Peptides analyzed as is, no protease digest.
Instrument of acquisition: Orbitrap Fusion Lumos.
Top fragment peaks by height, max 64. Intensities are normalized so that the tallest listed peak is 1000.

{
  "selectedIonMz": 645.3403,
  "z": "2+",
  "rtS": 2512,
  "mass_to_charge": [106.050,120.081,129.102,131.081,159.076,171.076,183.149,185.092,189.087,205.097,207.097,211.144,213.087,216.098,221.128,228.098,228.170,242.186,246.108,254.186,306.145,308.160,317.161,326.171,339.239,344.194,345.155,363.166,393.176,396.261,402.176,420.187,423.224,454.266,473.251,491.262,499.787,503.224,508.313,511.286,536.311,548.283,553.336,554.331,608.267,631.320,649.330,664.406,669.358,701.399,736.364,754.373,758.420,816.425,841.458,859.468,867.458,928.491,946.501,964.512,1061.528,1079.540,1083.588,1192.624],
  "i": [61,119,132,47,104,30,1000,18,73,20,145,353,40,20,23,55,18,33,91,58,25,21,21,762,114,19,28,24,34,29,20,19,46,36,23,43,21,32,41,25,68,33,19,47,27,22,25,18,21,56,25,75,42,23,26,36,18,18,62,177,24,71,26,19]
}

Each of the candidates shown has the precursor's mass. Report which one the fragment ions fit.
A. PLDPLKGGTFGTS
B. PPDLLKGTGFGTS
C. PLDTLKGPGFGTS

Answer: A
Matching the b and y ions to the spectrum gives 13 for A, 10 for B and 8 for C.

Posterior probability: 0.99
Assignments: 106.050 is y1, 207.097 is y2, 754.373 is y8, 867.458 is y9, 964.512 is y10, 1079.540 is y11, 1192.624 is y12, 211.144 is b2, 326.171 is b3, 423.224 is b4, 536.311 is b5, 664.406 is b6, 1083.588 is b11, 189.087 is y2-H2O, 246.108 is y3-H2O, 393.176 is y4-H2O, 608.267 is y7-H2O, 736.364 is y8-H2O, 946.501 is y10-H2O, 1061.528 is y11-H2O, 308.160 is b3-H2O, 183.149 is a2, 508.313 is a5, 131.081 is GT-CO internal, 159.076 is GT internal, 185.092 is DP-CO internal, 205.097 is FG internal, 213.087 is DP internal, 216.098 is GGT internal, 242.186 is LK internal, 306.145 is GTF internal, 339.239 is PLK internal, 344.194 is KGGT internal, 363.166 is GGTF internal, 396.261 is PLKG internal, 454.266 is DPLK internal, 554.331 is PLKGGT internal, 120.081 is Imm-F